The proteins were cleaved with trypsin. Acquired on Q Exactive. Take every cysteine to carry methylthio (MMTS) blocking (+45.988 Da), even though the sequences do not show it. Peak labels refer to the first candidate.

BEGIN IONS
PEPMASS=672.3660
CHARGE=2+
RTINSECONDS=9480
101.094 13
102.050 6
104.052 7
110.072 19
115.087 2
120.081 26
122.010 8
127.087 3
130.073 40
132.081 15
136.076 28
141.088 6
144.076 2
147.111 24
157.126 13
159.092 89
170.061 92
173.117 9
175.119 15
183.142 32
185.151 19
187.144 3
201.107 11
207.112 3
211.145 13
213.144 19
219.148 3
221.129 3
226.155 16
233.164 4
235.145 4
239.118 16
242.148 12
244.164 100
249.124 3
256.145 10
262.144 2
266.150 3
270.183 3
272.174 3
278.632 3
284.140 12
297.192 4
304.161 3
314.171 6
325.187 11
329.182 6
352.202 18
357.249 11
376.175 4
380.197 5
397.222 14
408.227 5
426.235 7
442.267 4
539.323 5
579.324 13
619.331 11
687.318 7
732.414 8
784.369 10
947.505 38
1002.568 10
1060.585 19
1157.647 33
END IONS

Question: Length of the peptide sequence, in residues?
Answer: Number of residues: 11.

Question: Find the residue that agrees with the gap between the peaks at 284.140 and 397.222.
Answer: They sit 113.082 apart, and that matches leucine or isoleucine (L/I) (residue mass 113.084).

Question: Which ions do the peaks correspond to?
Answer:
147.11 → y1 +K
244.16 → y2 +P
357.25 → y3 +L
619.33 → y5 +LC
732.41 → y6 +L
947.51 → y8 +NT
1060.59 → y9 +L
1157.65 → y10 +P
579.32 → y10 2+
284.14 → b2 +WP
397.22 → b3 +L
226.16 → y2-H2O
408.23 → y7-H2O 2+
256.15 → a2
211.15 → int PL
325.19 → int PLN
329.18 → int LNT
376.18 → int LLC
426.24 → int PLNT
442.27 → int LNTL
159.09 → imm(W)

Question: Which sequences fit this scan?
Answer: WPLNTLLCLPK, probability 99%

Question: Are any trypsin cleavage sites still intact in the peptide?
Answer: No missed sites.

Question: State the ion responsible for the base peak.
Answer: m/z 244.164: y2, the last 2 residues (PK), charge 1+.